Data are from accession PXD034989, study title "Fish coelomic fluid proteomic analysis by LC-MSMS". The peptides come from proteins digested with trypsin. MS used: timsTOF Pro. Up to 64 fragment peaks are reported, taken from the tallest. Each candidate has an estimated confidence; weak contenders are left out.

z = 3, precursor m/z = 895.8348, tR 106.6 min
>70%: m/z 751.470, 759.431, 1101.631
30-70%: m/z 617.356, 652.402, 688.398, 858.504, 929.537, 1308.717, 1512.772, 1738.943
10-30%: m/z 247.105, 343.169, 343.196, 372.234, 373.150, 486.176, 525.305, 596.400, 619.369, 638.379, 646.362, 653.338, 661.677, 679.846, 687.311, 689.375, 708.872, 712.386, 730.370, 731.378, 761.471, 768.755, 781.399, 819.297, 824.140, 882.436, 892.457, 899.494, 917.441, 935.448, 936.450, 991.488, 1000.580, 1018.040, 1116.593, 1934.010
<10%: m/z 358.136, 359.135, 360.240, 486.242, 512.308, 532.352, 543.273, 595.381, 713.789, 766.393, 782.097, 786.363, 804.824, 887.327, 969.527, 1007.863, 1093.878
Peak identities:
y6+	617.36
y7+ +A	688.40
y8+ +A	759.43
y9+ +V	858.50
y10+ +A	929.54
y11+ +A	1000.58
y12+ +T	1101.63
b6+	595.38
b7+ +G	652.40
b8+ +V	751.47
b13+	1308.72
y3-NH3+	343.20
b17-H2O+	1738.94
int PTAVGV	525.31
Rank 1: ILPTAVGVPMELSLYTAAVAAASVNVK [90%]
Modifications: none; Chemical formula: C122H205N29O36S; Calculated mass: 2684.4823 Da; Order taken from the database: I1-V6, P9-S13, L14-Y15, A22-K27